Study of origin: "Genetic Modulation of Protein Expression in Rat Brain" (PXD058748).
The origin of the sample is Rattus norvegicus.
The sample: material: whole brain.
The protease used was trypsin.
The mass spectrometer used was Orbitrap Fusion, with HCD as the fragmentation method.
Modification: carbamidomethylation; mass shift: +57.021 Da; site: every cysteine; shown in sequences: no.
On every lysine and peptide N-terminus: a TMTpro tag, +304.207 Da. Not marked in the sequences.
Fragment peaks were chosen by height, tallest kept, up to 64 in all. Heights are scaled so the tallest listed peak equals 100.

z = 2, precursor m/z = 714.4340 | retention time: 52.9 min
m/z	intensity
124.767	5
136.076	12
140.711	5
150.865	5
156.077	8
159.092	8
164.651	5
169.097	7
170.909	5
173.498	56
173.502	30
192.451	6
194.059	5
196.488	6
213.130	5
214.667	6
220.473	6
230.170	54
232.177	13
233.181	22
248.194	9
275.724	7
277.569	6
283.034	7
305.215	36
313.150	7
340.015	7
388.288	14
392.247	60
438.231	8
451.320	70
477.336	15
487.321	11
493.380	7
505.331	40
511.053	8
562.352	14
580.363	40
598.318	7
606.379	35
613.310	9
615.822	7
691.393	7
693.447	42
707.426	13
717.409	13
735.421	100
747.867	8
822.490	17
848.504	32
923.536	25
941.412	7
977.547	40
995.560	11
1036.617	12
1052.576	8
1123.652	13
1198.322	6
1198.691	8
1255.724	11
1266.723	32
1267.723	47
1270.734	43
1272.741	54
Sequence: SLTEIEK (confident)
Mods: only the fixed ones | Calculated monoisotopic mass: 1426.8528 Da | Error: +0.4 ppm | Matched intensity: 50% | Bonds covered: 6 of 6 | Measured neutral mass: 1426.853 Da | Order not fixed by the main ion series: none
Peak annotations: cleaved tag at 305.215 | b_1 at 392.247 | y_1 at 451.320 | a_2 at 477.336 | b_2-H2O at 487.321 | b_2 at 505.331 | y_2-H2O at 562.352 | y_2 at 580.363 | b_3 at 606.379 | y_3 at 693.447 | a_4 at 707.426 | b_4-H2O at 717.409 | b_4 at 735.421 | y_4 at 822.490 | b_5 at 848.504 | y_5 at 923.536 | b_6 at 977.547 | y_6 at 1036.617